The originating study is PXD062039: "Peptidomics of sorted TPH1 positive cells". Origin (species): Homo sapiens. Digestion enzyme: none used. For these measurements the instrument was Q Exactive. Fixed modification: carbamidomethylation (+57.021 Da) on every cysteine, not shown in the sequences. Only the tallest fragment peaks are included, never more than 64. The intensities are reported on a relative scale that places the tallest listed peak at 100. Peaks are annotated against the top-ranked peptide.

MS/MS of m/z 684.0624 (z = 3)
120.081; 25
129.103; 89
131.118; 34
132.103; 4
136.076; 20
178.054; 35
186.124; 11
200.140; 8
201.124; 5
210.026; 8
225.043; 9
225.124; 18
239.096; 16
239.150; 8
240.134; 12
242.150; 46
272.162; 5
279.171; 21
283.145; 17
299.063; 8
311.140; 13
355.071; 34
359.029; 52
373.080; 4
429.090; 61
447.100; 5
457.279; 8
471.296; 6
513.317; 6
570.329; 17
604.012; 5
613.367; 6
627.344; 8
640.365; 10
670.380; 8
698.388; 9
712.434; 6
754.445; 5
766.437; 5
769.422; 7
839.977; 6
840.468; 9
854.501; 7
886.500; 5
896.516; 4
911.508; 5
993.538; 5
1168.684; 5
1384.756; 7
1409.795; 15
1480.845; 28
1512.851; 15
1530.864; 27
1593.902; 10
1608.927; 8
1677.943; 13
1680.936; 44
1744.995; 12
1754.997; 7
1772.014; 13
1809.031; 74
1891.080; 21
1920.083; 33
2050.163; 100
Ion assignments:
* 132.103 = y1
* 279.171 = y2
* 570.329 = y4
* 754.445 = y6
* 1593.902 = y15
* 1680.936 = y16
* 1809.031 = y17
* 242.150 = b2
* 457.279 = b4
* 712.434 = b7
* 854.501 = b9
* 1409.795 = b14
* 1480.845 = b15
* 1608.927 = b16
* 1772.014 = b17
* 886.500 = b17²⁺
* 993.538 = y8-H2O
* 896.516 = y17-NH3²⁺
* 1920.083 = y18-NH3
* 225.124 = b2-NH3
* 766.437 = b8-NH3
* 640.365 = b13-NH3²⁺
* 1754.997 = b17-NH3
* 2050.163 = parent
* 272.162 = internal SLA
* 120.081 = Imm-F
* 136.076 = Imm-Y
Shortlist:
1. LQKSLAAAAGKQELAKYFL, 99%
Mods: none
Elemental formula: C95H156N24O26
Monoisotopic mass: 2049.1623 Da
Precursor error: +1.5 ppm
Matched intensity: 47%
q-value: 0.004
Protein: Somatostatin (SST, P61278)
Measured neutral mass: 2049.165 Da
Stretches of unproven order: L1-Q2, L5-A7, G10-E13